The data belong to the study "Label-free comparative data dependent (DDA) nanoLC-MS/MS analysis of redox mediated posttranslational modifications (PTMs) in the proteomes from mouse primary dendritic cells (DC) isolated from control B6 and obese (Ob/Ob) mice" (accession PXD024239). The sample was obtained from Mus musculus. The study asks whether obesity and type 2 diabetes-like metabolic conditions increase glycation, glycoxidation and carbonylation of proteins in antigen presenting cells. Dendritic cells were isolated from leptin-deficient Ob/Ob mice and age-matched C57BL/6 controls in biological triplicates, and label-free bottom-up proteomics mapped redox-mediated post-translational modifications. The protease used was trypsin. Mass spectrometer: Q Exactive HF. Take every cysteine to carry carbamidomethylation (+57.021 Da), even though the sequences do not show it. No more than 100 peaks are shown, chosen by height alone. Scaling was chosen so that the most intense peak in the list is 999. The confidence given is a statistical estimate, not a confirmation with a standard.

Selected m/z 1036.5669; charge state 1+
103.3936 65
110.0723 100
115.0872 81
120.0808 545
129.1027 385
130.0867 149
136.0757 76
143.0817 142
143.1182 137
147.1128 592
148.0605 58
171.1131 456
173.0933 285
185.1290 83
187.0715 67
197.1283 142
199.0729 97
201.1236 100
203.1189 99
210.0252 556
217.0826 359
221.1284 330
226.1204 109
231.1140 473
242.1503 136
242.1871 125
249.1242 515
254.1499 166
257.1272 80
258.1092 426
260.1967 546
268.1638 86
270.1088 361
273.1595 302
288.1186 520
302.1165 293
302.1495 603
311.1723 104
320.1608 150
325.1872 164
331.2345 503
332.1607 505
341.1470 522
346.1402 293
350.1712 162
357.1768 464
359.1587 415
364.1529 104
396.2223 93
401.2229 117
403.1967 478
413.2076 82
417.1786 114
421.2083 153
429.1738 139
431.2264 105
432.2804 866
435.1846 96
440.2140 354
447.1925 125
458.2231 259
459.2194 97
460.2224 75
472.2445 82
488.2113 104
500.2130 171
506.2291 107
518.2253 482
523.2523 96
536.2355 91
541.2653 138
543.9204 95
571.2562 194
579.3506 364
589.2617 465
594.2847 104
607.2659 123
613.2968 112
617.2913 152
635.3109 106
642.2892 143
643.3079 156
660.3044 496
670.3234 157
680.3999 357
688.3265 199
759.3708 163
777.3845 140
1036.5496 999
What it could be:
- VAADTFTALK (0.99)
Formula: C47H77N11O15
Monoisotopic mass: 1035.5601 Da
Share of listed intensity explained: 47%
Bond coverage: 8 of 9
Residues the ladder does not order: V1-A2
What each peak is: 120.0808 imm(F), 129.1027 y1-H2O, 143.1182 a2, 147.1128 y1, 171.1131 b2, 242.1503 b3, 242.1871 y2-H2O, 258.1092 int. AAD, 260.1967 y2, 270.1088 int. ADT-H2O, 288.1186 int. ADT, 302.1495 int. FTA-H2O, 320.1608 int. FTA, 331.2345 y3, 332.1607 int. TFT-H2O, 346.1402 int. DTF-H2O, 350.1712 int. TFT, 357.1768 b4, 359.1587 int. AADT, 364.1529 int. DTF, 421.2083 int. TFTA, 432.2804 y4, 435.1846 int. ADTF, 440.2140 b5-H2O, 458.2231 b5, 579.3506 y5, 680.3999 y6, 688.3265 b7-H2O, 759.3708 b8-H2O, 777.3845 b8